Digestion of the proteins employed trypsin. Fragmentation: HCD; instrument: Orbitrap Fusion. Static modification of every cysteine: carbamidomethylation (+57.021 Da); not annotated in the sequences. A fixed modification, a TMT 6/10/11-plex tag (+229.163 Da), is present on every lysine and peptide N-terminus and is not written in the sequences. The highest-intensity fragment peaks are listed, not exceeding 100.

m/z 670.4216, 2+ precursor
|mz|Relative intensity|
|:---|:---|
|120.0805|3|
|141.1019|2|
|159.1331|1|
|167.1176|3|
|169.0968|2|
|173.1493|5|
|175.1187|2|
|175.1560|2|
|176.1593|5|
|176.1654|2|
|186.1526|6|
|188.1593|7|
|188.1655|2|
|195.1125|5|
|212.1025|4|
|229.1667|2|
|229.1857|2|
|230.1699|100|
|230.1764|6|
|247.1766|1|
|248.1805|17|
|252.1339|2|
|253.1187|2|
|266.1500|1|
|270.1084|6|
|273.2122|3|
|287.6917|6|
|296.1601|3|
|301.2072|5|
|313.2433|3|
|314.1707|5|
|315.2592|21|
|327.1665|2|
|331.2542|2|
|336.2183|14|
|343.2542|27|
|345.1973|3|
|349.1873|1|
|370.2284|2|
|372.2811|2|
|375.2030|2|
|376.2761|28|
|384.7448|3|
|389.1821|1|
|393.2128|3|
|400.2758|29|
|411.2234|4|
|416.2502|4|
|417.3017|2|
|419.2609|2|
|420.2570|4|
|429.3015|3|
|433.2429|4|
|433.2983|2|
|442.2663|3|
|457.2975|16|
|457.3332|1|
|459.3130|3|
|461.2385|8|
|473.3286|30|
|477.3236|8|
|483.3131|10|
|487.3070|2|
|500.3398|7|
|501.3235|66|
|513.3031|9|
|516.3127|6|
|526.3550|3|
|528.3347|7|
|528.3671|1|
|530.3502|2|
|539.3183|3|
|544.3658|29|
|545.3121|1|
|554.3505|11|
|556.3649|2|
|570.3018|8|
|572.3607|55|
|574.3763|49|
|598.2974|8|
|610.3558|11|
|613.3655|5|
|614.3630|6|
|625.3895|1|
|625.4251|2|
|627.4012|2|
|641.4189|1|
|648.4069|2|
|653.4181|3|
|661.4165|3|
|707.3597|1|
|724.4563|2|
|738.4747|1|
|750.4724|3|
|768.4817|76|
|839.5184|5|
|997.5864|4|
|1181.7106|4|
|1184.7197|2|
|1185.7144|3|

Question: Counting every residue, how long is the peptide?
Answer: It has 9 residues.

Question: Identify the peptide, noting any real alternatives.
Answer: LGTAPPPTK
P(correct): 99%
Next best: n/a

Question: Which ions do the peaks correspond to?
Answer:
- 230.1699: intact tag
- 768.4817: y5
- 501.3235: b3
- 572.3607: b4
- 574.3763: y3
- 473.3286: a3
- 400.2758: b2
- 544.3658: a4
- 376.2761: y1
- 343.2542: b1
- 315.2592: a1
- 336.2183: y4++
- 554.3505: b4-H2O
- 483.3131: b3-H2O
- 477.3236: y2
- 839.5184: y6
- 195.1125: int(PP)
- 997.5864: y8
- 653.4181: y4-H2O
- 167.1176: int(PP-CO)
- 296.1601: int(PPT)
- 750.4724: y5-H2O
- 384.7448: y5++
- 661.4165: precursor-H2O++
- 459.3130: y2-H2O
- 393.2128: int(PPPT)
- 556.3649: y3-H2O
- 169.0968: int(AP)
- 141.1019: int(AP-CO)
- 327.1665: int(GTAP)
- 372.2811: a2
- 266.1500: int(APP)

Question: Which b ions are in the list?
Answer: b1, b2, b3 and b4.

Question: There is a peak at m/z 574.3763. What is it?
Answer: At m/z 574.3763 the ion is y3, which denotes the last 3 residues (PTK), charge 1+.

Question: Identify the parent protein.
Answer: Vacuolar protein sorting-associated protein 18 homolog (Vps18, F7F0E9), residues 902 to 910.

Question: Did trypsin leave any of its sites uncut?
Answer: None were missed.